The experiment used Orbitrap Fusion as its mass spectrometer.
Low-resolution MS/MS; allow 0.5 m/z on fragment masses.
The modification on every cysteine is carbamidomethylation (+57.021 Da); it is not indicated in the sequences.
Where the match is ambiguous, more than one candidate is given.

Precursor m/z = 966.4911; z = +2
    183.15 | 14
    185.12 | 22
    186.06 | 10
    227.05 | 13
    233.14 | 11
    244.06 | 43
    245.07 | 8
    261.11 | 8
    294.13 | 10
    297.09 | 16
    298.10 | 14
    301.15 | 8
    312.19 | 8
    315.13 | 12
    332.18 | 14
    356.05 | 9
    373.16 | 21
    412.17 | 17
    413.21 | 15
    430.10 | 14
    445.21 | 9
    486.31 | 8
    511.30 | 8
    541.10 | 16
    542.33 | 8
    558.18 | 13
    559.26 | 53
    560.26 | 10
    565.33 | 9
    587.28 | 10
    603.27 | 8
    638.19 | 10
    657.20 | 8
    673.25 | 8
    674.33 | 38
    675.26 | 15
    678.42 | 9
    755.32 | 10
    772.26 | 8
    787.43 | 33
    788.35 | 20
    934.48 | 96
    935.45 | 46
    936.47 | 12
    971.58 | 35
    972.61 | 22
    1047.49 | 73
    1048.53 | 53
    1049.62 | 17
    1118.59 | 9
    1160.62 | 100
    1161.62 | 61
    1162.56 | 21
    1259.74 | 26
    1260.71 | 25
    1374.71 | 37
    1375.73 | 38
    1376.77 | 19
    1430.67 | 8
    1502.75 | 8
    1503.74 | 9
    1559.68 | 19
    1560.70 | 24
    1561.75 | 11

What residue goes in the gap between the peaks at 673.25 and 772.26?
Subtraction gives 99.01, which matches the residue mass of valine (V) (99.07).

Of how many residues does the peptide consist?
Length: 16 residues.

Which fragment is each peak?
y1 185.12
y2 332.18
y3 445.21
y4 559.26
y5 674.33
y6 787.43
y7 934.48
y8 1047.49
y9 1160.62
y10 1259.74
y11 1374.71
y12 1502.75
y13 1559.68
b2 244.06
b3 373.16
b4 430.10
b5 558.18
b6 673.25
b7 772.26
y2-NH3 315.13
y5-NH3 657.20
b2-NH3 227.05
b3-NH3 356.05
b4-H2O 412.17
b5-NH3 541.10
b7-NH3 755.32
y4 M+1 560.26
y5 M+1 675.26
y6 M+1 788.35
y7 M+1 935.45
y8 M+1 1048.53
y9 M+1 1161.62
y10 M+1 1260.71
y11 M+1 1375.73
y12 M+1 1503.74

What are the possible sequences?
  DQEGQDVLLFIDNIFR[+10.0083]	0.99

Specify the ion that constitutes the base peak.
The peak at m/z 1160.62 belongs to y9, i.e. the last 9 residues (LLFIDNIFR), charge 1+.

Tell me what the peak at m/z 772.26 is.
The ion b7 gives the peak at m/z 772.26; it corresponds to the first 7 residues (DQEGQDV), charge 1+.

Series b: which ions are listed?
b2, b3, b4, b5, b6 and b7.

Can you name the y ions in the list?
y1, y2, y3, y4, y5, y6, y7, y8, y9, y10, y11, y12 and y13.